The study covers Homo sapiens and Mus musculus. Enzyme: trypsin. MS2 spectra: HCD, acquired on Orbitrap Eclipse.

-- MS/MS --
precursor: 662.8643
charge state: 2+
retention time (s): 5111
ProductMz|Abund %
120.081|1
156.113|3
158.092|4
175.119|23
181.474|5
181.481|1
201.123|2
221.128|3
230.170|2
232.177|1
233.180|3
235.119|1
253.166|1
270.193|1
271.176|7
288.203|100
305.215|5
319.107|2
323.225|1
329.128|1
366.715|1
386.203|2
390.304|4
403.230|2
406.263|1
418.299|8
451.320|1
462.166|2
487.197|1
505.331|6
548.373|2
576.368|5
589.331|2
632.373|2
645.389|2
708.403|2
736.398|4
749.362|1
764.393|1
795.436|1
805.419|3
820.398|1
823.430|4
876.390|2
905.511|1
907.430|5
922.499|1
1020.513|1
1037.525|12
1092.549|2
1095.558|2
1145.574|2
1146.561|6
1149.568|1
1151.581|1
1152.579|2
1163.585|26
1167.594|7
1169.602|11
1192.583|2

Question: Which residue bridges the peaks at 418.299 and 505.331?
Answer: It works out to 87.032, which fits serine (S) (residue mass 87.032).

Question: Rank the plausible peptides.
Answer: (tmtpro)-LSAC(cam)SVDIR [secure]

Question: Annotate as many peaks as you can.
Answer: 288.203: y2, 175.119: y1, 1037.525: b7, 418.299: b1, 271.176: y2-NH3, 505.331: b2, 907.430: y8, 305.215: cleaved tag, 576.368: b3, 823.430: b5, 390.304: a1, 158.092: y1-NH3, 736.398: b4, 805.419: b5-H2O, 462.166: internal C(cam)SVD, 589.331: y5, 319.107: internal SAC(cam), 708.403: a4, 403.230: y3, 386.203: y3-NH3, 548.373: a3, 922.499: b6, 820.398: y7, 270.193: y2-H2O, 749.362: y6, 795.436: a5

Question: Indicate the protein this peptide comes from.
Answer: Transcription termination factor 2, mitochondrial (Mterf2, Q8BKY8, Mus musculus), residues 52 to 60.

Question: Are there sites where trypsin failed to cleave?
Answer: None present.